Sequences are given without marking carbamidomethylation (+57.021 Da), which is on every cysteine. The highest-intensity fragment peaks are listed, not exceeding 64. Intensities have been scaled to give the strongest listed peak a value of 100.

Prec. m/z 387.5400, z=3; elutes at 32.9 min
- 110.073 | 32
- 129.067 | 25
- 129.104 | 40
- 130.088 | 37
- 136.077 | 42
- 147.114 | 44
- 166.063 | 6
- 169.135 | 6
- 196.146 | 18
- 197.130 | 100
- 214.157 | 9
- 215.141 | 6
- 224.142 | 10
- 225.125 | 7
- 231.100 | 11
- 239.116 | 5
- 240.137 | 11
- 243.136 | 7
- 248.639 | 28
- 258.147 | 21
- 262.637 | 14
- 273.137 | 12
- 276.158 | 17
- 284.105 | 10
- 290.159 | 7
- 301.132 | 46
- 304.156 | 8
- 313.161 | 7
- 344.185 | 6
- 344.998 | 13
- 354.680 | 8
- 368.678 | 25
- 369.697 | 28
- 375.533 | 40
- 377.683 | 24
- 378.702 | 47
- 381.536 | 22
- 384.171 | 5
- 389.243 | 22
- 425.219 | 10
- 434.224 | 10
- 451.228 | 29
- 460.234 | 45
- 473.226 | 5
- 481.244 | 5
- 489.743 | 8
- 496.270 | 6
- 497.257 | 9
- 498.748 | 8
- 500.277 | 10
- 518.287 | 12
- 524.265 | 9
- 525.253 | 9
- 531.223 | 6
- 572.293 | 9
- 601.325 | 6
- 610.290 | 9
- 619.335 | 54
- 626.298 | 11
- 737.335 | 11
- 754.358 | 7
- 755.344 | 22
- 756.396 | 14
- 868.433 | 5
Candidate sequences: {"QIYHTELEK": "99%"}
PTMs: none
Precursor mass error: +9.3 ppm
Intensity explained: 68%
Measured neutral mass: 1159.598 Da
Residues the ladder does not order: Q1-I2
Labelled peaks:
- 110.073 | 32 (H immonium)
- 129.067 | 25 (n/a)
- 129.104 | 40 (y1-18)
- 130.088 | 37 (y1-17)
- 136.077 | 42 (Y immonium)
- 147.114 | 44 (y1)
- 166.063 | 6 (n/a)
- 169.135 | 6 (n/a)
- 196.146 | 18 (n/a)
- 197.130 | 100 (n/a)
- 214.157 | 9 (a2)
- 215.141 | 6 (internal EL-28)
- 224.142 | 10 (b2-18)
- 225.125 | 7 (b2-17)
- 231.100 | 11 (internal TE)
- 239.116 | 5 (internal HT)
- 240.137 | 11 (n/a)
- 243.136 | 7 (internal EL)
- 248.639 | 28 (n/a)
- 258.147 | 21 (y2-18)
- 262.637 | 14 (b4-18^2+)
- 273.137 | 12 (internal YH-28)
- 276.158 | 17 (y2)
- 284.105 | 10 (n/a)
- 290.159 | 7 (n/a)
- 301.132 | 46 (internal YH)
- 304.156 | 8 (n/a)
- 313.161 | 7 (b5-18^2+)
- 344.185 | 6 (internal TEL)
- 344.998 | 13 (n/a)
- 354.680 | 8 (n/a)
- 368.678 | 25 (n/a)
- 369.697 | 28 (y6-18^2+)
- 375.533 | 40 (n/a)
- 377.683 | 24 (b6-18^2+)
- 378.702 | 47 (y6^2+)
- 381.536 | 22 (prec-18^3+)
- 384.171 | 5 (n/a)
- 389.243 | 22 (y3)
- 425.219 | 10 (n/a)
- 434.224 | 10 (b7-18^2+)
- 451.228 | 29 (y7-18^2+)
- 460.234 | 45 (y7^2+)
- 473.226 | 5 (internal TELE)
- 481.244 | 5 (internal HTEL)
- 489.743 | 8 (n/a)
- 496.270 | 6 (n/a)
- 497.257 | 9 (n/a)
- 498.748 | 8 (b8-18^2+)
- 500.277 | 10 (y4-18)
- 518.287 | 12 (y4)
- 524.265 | 9 (b4-18)
- 525.253 | 9 (b4-17)
- 531.223 | 6 (internal YHTE)
- 572.293 | 9 (n/a)
- 601.325 | 6 (y5-18)
- 610.290 | 9 (n/a)
- 619.335 | 54 (y5)
- 626.298 | 11 (b5-17)
- 737.335 | 11 (n/a)
- 754.358 | 7 (b6-18)
- 755.344 | 22 (b6-17)
- 756.396 | 14 (y6)
- 868.433 | 5 (b7-17)

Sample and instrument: This one is from Homo sapiens. The protein sample was treated with trypsin for digestion. The experiment used HCD for fragmentation.